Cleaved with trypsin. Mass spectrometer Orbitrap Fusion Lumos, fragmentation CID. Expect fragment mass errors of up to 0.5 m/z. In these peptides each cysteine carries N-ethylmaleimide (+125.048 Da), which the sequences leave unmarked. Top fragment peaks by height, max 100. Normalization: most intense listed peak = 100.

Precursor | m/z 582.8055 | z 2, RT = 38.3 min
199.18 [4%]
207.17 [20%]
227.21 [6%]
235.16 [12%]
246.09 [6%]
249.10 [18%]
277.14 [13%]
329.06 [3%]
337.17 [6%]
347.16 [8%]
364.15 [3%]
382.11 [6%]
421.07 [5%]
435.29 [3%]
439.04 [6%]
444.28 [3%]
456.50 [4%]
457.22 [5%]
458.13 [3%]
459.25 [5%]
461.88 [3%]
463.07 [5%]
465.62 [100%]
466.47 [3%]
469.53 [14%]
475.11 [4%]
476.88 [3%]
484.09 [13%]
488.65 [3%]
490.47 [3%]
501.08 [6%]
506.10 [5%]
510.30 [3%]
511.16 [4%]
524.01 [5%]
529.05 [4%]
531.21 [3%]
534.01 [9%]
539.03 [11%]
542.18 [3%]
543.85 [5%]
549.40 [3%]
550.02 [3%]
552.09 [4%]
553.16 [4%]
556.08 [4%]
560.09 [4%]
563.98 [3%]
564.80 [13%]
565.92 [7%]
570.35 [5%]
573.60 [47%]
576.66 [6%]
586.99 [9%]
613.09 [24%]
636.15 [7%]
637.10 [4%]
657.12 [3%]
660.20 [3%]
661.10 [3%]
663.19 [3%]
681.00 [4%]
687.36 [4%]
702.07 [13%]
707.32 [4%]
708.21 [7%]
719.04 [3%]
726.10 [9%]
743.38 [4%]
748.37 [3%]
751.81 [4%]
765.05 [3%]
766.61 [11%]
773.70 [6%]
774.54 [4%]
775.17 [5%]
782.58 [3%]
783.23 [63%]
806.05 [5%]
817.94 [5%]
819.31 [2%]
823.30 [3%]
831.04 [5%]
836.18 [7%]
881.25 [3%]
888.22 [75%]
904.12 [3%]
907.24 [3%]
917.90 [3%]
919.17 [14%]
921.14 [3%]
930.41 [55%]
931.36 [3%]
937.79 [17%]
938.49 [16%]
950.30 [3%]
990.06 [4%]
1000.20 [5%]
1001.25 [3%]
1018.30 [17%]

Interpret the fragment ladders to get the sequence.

Precursor m/z 582.8055 at 2+ works out to 1163.596 Da neutral mass.

y ladder (C-terminus first), start = water + proton (19.018):
y2 246.09: +227.07 = a gap, perhaps A + R, or K/Q + V, or L/I + N
y3 347.16: +101.07 = T
y4 484.09: +136.93 = H
y5 613.09: +129.00 = E
y6 726.10: +113.01 = L/I
y7 783.23: +57.13 = G
y8 930.41: +147.18 = F
Whole peptide (MH+) minus the last y ion: 234.19 = a gap, perhaps A + Y, or F + S, or H + P, or M(+15.99) + S

b ladder (N-terminus first), start = proton (1.007):
b2 235.16: +234.15 = a gap, perhaps A + Y, or F + S, or H + P, or M(+15.99) + S
b3 382.11: +146.95 = F
b4 439.04: +56.93 = G
b5 552.09: +113.05 = L/I
b? 919.17: +367.08 = an unread stretch
b? 1018.30: +99.13 = V
Difference between MH+ less water and the last b ion: 128.29 = K/Q

The steps fix [gap 234.15]FGLEHTV(K/Q), where a mass stands for residues that they leave open. L is written for L/I.

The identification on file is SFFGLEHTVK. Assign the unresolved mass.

234.15 = SF (calculated 234.100)
Its calculated mass is 1163.598 Da, and the precursor gives 1163.596.

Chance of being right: 0.99
Peak assignments: 207.17 a2, 235.16 b2, 246.09 y2, 329.06 y3-18, 347.16 y3, 382.11 b3, 421.07 b4-18, 439.04 b4, 465.62 y8^2, 484.09 y4, 534.01 b5-18, 539.03 y9^2, 552.09 b5, 573.60 precursor-18^2, 613.09 y5, 663.19 b6-18, 708.21 y6-18, 726.10 y6, 783.23 y7, 919.17 b8, 930.41 y8, 931.36 y8 M+1, 1018.30 b9